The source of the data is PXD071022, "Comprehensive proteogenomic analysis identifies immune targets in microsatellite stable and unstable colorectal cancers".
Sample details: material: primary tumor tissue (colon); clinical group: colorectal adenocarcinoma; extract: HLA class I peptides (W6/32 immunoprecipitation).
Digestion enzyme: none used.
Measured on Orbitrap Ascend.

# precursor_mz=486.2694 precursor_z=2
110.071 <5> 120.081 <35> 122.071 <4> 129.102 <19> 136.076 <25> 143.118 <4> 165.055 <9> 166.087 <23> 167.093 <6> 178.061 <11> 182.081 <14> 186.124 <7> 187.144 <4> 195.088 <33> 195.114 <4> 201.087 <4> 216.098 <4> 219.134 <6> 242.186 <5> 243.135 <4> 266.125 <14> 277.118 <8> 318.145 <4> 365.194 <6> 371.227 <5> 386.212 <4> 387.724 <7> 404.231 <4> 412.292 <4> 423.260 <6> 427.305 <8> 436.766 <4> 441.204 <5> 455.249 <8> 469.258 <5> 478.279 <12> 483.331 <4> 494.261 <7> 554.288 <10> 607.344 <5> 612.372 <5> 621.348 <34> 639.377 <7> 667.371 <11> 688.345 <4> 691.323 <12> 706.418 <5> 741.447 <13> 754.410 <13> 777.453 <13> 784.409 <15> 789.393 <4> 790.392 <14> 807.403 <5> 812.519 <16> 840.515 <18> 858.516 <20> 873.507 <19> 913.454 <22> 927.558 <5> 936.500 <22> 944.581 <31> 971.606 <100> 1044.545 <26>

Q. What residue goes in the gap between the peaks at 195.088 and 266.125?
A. Delta = 71.037; match: alanine (A) (residue mass 71.037).

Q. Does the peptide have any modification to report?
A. No, none to report.

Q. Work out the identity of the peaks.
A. {"166.087": "y1 +F", "494.261": "y4 +KAE", "607.344": "y5 +L", "706.418": "y6 +V", "777.453": "y7 +A", "195.088": "b2 +GH", "266.125": "b3 +A", "365.194": "b4 +V", "478.279": "b5 +L", "277.118": "y2-H2O", "167.093": "a2", "412.292": "internal-AVLK", "110.071": "imm H", "120.081": "imm F"}

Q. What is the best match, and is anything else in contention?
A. GHAVLKAEF
Probability correct: 0.99

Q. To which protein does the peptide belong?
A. Cullin-4A (CUL4A, Q13619), residues 574 to 582.

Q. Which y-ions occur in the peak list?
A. y1, y4, y5, y6 and y7.

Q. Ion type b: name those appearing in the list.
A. b2, b3, b4 and b5.